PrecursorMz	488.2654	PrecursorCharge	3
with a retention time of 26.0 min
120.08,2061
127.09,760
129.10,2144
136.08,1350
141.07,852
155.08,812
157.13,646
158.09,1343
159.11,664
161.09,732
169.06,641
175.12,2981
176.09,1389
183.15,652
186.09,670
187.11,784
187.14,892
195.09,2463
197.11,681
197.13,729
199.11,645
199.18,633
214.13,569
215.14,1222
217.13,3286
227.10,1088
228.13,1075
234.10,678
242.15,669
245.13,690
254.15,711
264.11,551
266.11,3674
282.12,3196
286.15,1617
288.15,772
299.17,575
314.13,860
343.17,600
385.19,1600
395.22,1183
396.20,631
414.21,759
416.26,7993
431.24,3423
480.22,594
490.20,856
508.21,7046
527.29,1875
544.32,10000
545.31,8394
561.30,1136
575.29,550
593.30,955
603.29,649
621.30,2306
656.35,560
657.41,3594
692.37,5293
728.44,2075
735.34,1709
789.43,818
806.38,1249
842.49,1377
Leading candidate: HGSPEINAILQQR
ID confidence: high, 99%
Mods: none
Chemical formula: C62H103N21O20
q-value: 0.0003
Protein match: geranylgeranyl diphosphate synthase (CC77DRAFT_1075893, A0A177DDR1)
Order not shown by the fragments: H1-G2, P4-E5
Fragment ions: 175.12 = y1 +R, 431.24 = y3 +QQ, 544.32 = y4 +L, 657.41 = y5 +I, 728.44 = y6 +A, 842.49 = y7 +N, 195.09 = b2 +HG, 282.12 = b3 +S, 508.21 = b5 +PE, 621.30 = b6 +I, 735.34 = b7 +N, 806.38 = b8 +A, 158.09 = y1-NH3, 286.15 = y2-NH3, 414.21 = y3-NH3, 527.29 = y4-NH3, 264.11 = b3-H2O, 603.29 = b6-H2O, 480.22 = a5, 593.30 = a6, 186.09 = NA internal, 199.11 = PE-CO internal, 227.10 = PE internal, 228.13 = IN internal, 242.15 = LQ internal, 299.17 = INA internal, 314.13 = SPE internal

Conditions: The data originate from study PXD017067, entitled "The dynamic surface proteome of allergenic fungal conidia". Sample details: organism: Alternaria alternata; material: resting conidia. The protein sample was treated with trypsin for digestion. The experiment used Q Exactive as its mass spectrometer.